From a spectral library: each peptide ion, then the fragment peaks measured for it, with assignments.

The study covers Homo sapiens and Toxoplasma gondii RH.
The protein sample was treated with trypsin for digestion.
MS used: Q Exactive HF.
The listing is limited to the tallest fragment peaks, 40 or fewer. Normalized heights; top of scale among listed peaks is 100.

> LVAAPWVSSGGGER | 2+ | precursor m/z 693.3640
185.165 2 a2
201.124 2
213.160 3 b2
284.141 2 int(PW)
284.197 5 b3
467.196 2
481.219 2
499.229 3
516.250 6 y10 2+
532.742 5
562.261 2 y6
588.260 5
635.275 2
649.291 14 y7
671.286 3
685.355 2
724.360 2
748.360 17 y8
772.327 5
780.361 2
781.854 6
788.430 3
820.355 5
909.409 4
934.437 13 y9
955.451 2
958.415 2
967.428 4
976.495 6
982.480 2
1008.506 3
1013.481 4 y10-H2O
1031.493 100 y10
1047.475 5
1064.475 77
1087.457 3
1102.534 10 y11
1173.565 33 y12
1188.504 3
1192.534 13
Chance of being right: 99%